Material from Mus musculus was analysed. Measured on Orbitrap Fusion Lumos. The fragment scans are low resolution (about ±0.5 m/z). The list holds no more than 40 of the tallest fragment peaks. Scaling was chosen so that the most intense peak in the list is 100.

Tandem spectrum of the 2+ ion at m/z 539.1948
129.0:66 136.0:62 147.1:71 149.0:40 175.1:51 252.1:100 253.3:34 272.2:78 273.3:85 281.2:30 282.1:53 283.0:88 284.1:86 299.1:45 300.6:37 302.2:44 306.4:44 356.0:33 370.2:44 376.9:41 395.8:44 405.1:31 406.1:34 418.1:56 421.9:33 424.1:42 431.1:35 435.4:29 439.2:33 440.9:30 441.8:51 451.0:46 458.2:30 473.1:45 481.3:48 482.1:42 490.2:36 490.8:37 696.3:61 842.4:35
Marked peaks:
y1-H2O 129.0
y1 147.1
b2 252.1
parent-H3PO4^2+ 490.2
b6-H3PO4 696.3
y7-H3PO4 842.4
Ranking: {"HNS[Phospho]MEDHK": "98%"}
PTMs: phosphorylation on S3; Formula: C39H61N14O18PS; Organism: Mus musculus; Precursor neutral mass: 1076.375 Da; Residues whose order the peaks leave open: H1-N2, S3-H7